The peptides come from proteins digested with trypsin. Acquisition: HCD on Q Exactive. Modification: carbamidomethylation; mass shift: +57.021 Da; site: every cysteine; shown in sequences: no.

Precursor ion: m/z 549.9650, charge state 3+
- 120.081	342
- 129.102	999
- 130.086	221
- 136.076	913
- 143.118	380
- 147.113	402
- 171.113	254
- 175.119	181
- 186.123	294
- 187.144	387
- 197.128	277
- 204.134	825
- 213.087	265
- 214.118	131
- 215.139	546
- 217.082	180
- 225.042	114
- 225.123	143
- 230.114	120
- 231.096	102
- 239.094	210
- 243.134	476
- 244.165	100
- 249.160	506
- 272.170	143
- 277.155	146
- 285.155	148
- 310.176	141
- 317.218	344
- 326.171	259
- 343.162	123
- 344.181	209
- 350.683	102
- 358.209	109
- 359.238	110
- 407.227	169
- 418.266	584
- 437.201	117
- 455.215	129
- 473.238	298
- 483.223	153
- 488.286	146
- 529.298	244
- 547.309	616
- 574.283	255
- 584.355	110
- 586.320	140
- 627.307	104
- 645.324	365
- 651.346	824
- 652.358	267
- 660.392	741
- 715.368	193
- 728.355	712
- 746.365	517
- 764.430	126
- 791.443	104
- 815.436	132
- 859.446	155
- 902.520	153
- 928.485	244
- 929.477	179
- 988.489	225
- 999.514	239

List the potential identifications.
KTQSEATLEIETLGK
Reliability: 99%

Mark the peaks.
147.113 y1, 204.134 y2, 317.218 y3, 418.266 y4, 547.309 y5, 660.392 y6, 902.520 y8, 358.209 b3, 574.283 b5, 645.324 b6, 746.365 b7, 859.446 b8, 988.489 b9, 129.102 y1-H2O, 130.086 y1-NH3, 186.123 y2-H2O, 529.298 y5-H2O, 214.118 b4-H2O^2, 627.307 b6-H2O, 728.355 b7-H2O, 326.171 internal-TLE-H2O, 344.181 internal-TLE
Probably mixed in: VANVELYYK/2 at m/z 549.80, with 171.113 b2, 285.155 b3, 310.176 y2, 473.238 y3, 586.320 y4, 715.368 y5, 999.514 y8